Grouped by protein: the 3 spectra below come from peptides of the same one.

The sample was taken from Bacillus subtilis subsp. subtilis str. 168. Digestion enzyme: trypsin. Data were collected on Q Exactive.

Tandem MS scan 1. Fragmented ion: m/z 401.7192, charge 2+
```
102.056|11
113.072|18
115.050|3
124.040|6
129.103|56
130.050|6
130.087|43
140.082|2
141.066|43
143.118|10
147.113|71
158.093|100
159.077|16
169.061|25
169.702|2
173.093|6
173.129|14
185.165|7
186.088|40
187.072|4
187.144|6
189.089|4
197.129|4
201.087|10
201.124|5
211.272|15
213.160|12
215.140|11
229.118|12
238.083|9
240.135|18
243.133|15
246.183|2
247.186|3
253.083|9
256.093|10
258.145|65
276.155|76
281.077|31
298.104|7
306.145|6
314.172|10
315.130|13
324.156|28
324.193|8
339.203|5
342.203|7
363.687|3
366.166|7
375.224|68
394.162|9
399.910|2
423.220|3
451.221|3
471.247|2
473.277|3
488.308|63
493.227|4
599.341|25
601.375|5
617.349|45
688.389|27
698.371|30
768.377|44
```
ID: NAEIVEK
Reliability: almost certain
Fragment ions:
102.056 Imm-E
129.103 y1-H2O+
130.087 y1-NH3+
147.113 y1+
158.093 a2+
169.061 b2-NH3+
173.093 internal AE-CO
185.165 internal IV-CO
186.088 b2+
201.087 internal AE
201.124 internal VE-CO
213.160 internal IV
215.140 internal EI-CO
229.118 internal VE
243.133 internal EI
258.145 y2-H2O+
276.155 y2+
298.104 b3-NH3+
314.172 internal AEI
315.130 b3+
324.193 internal EIV-H2O
342.203 internal EIV
375.224 y3+
471.247 internal EIVE
488.308 y4+
599.341 y5-H2O+
617.349 y5+
688.389 y6+

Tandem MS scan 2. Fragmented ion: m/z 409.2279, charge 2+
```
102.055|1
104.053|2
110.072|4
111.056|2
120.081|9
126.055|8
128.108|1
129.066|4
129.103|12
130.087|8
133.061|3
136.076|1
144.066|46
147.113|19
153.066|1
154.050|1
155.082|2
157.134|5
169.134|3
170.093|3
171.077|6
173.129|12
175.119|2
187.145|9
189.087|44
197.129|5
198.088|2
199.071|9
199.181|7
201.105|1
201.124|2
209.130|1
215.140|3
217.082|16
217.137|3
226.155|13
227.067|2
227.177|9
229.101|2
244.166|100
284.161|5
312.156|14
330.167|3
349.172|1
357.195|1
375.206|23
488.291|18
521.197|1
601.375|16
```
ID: DTLLMPK
Reliability: almost certain
Fragment ions:
104.053 Imm-M
129.103 y1-H2O+
130.087 y1-NH3+
147.113 y1+
187.145 internal TL-CO
189.087 a2+
197.129 internal TL-H2O
199.071 b2-H2O+
199.181 internal LL-CO
201.105 internal MP-CO
215.140 internal TL
217.082 b2+
226.155 y2-H2O+
227.177 internal LL
229.101 internal MP
244.166 y2+
312.156 b3-H2O+
330.167 b3+
357.195 y3-H2O+
375.206 y3+
488.291 y4+
601.375 y5+

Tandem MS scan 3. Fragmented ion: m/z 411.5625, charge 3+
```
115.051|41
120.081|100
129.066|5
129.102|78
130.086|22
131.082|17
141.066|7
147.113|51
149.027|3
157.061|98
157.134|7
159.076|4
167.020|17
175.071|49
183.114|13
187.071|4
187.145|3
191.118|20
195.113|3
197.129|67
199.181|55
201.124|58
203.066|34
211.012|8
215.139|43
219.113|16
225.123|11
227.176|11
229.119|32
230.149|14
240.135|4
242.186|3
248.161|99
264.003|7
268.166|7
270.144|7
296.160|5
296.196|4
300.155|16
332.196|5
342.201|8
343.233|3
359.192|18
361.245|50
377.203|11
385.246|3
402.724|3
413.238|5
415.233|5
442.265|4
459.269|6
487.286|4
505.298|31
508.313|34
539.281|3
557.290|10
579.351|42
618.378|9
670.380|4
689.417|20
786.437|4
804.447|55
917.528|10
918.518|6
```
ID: SDLLDAIKETK
Reliability: almost certain
Fragment ions:
129.102 y1-H2O+
130.086 y1-NH3+
147.113 y1+
175.071 a2+
203.066 b2+
230.149 y2-H2O+
248.161 y2+
300.155 internal LDA
342.201 internal DLL
359.192 y3-H2O+
377.203 y3+
402.724 y7++
413.238 internal LLDA
442.265 internal AIKE
459.269 y8++
487.286 y4-H2O+
505.298 y4+
618.378 y5+
689.417 y6+
786.437 y7-H2O+
804.447 y7+
917.528 y8+

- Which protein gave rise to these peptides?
  Isoleucine--tRNA ligase (ileS, Q45477).

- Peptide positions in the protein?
  DTLLMPK (5-11), SDLLDAIKETK (420-430), NAEIVEK (911-917).

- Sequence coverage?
  25 of 921 residues; coverage 3%.